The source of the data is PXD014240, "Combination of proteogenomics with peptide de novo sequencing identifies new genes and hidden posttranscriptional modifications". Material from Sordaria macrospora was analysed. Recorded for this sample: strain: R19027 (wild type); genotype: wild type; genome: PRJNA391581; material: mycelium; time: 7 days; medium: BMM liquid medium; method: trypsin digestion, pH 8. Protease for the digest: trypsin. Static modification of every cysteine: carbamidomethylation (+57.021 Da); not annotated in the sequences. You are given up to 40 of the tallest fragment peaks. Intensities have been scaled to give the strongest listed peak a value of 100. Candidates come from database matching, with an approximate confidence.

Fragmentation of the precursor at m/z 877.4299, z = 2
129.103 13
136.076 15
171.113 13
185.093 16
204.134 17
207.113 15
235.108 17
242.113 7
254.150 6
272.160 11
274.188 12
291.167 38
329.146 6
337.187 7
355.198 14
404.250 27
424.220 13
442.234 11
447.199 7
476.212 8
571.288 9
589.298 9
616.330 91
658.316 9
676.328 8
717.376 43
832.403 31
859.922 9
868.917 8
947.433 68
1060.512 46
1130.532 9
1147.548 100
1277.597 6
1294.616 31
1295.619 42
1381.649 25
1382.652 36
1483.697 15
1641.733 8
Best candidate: IGTTSFSLDDTPDLSGK - high, 99%
Elemental formula: C75H120N18O30
Theoretical neutral mass: 1752.8418 Da
Precursor error: +2.0 ppm
Intensity explained: 83%
Bond coverage: 13 of 16
Order taken from the database: I1-G2, P12-D13, G16-K17
Ions assigned: y11 = 1147.548; y6 = 616.330; y9 = 947.433; y10 = 1060.512; y7 = 717.376; y12 M+1 = 1295.619; y3 = 291.167; y13 M+1 = 1382.652; y12 = 1294.616; y8 = 832.403; y4 = 404.250; y13 = 1381.649; y2 = 204.134; internal SF = 235.108; internal SF-CO = 207.113; b4-H2O = 355.198; y1-H2O = 129.103; b2 = 171.113; b5-H2O = 442.234; b3 = 272.160; b6-H2O = 589.298; parent-NH3 2+ = 868.917; b7-H2O = 676.328; b3-H2O = 254.150; y12-NH3 = 1277.597